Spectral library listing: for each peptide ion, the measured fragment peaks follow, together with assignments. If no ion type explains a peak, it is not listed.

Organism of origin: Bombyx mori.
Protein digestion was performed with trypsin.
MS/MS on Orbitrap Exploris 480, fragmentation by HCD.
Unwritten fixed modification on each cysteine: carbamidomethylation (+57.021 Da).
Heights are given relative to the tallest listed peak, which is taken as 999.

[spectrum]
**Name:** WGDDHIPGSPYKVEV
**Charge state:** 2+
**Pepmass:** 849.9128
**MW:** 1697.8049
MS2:
(159.092,150) "Imm-W"
(223.155,62) "int HI-CO"
(229.119,288) "y2-H2O"
(233.129,102) "int PY-CO"
(242.115,46) "int PGS"
(251.153,65) "int HI"
(253.093,70) "int DH"
(261.125,116) "int PY"
(292.167,72) "int YK"
(339.168,22) "int PGSP"
(346.199,26) "y3"
(366.177,69) "int DHI"
(368.121,32) "int DDH"
(389.219,262) "int PYK"
(425.141,55) "int GDDH"
(474.164,26) "b4"
(474.299,113) "y4"
(476.252,32) "int SPYK"
(488.289,69) "int PYKV"
(502.230,89) "int PGSPY"
(531.739,26) "b10^2"
(583.226,153) "a5"
(593.211,48) "b5-H2O"
(611.222,556) "b5"
(617.335,49) "int PYKVE"
(630.327,307) "int PGSPYK"
(677.316,36) "b12^2"
(696.313,531) "a6"
(706.295,78) "b6-H2O"
(717.847,54) "b13-H2O^2"
(718.343,88) "b13-NH3^2"
(724.306,999) "b6"
(726.852,136) "b13^2"
(727.352,140) "b13^2 M+1"
(734.412,111) "y6"
(782.872,27) "b14-NH3^2"
(791.370,73) "b14^2"
(878.390,39) "b8"
(937.424,23) "a9"
(947.404,96) "b9-H2O"
(957.514,55) "y9-H2O"
(958.500,35) "y9-NH3"
(965.413,191) "b9"
(975.518,505) "y9"
(1088.607,53) "y10"
(1207.531,26) "b11-H2O"
(1225.530,237) "b11"
(1353.647,44) "b12"
Reliability: 0.99

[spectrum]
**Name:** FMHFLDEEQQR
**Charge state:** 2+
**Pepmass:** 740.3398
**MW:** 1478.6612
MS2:
(158.093,50) "y1-NH3"
(175.120,235) "y1"
(201.124,33) "int LD-CO"
(229.119,25) "int LD"
(251.123,123) "a2"
(257.140,213) "int HF-CO"
(269.106,117) "int MH"
(285.135,257) "int HF"
(303.179,27) "y2"
(398.166,114) "b3-H2O"
(416.176,559) "b3"
(431.239,89) "y3"
(513.251,48) "int HFLD"
(535.252,84) "a4"
(560.281,89) "y4"
(563.243,75) "b4"
(601.285,550) "y9^2"
(666.806,29) "y10^2"
(671.317,24) "y5-H2O"
(676.328,40) "b5"
(689.324,304) "y5"
(787.319,32) "y6-NH3"
(804.351,367) "y6"
(917.433,747) "y7"
(1047.477,39) "y8-NH3"
(1064.503,999) "y8"
(1201.565,226) "y9"
Reliability: 0.99

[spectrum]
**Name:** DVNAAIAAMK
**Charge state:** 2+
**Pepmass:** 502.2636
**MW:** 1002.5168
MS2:
(129.102,890) "y1-H2O"
(130.087,315) "y1-NH3"
(147.113,585) "y1"
(187.108,999) "a2"
(215.103,158) "b2"
(261.124,84) "y2-NH3"
(278.154,87) "y2"
(329.147,75) "b3"
(349.192,92) "y3"
(420.229,161) "y4"
(533.314,114) "y5"
(604.351,179) "y6"
(675.390,111) "y7"
(789.430,232) "y8"
Reliability: 0.90

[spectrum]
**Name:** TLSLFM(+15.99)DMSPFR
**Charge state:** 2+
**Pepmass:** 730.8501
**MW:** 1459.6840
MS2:
(158.093,23) "y1-NH3"
(173.129,188) "int LS-CO"
(175.120,237) "y1"
(183.113,28) "int LS-H2O"
(187.145,999) "a2"
(197.129,72) "b2-H2O"
(201.124,158) "int LS"
(215.139,360) "b2"
(233.166,53) "int LF-CO"
(261.159,32) "int LF"
(284.162,271) "b3-H2O"
(302.172,178) "b3"
(322.189,25) "y2"
(397.247,50) "b4-H2O"
(402.216,65) "y3-NH3"
(410.140,42) "int FM(+15.99)D"
(419.242,163) "y3"
(489.251,24) "y4-NH3"
(491.725,35) "y8-CH4SO^2"
(506.274,170) "y4"
(523.727,68) "y8^2"
(637.315,225) "y5"
(721.848,75) "precursor-H2O^2"
(752.342,256) "y6"
(835.381,220) "y7-CH4SO"
(899.376,235) "y7"
(982.448,376) "y8-CH4SO"
(1046.446,274) "y8"
(1095.532,130) "y9-CH4SO"
(1159.533,73) "y9"
(1182.566,444) "y10-CH4SO"
(1246.565,213) "y10"
Reliability: 0.99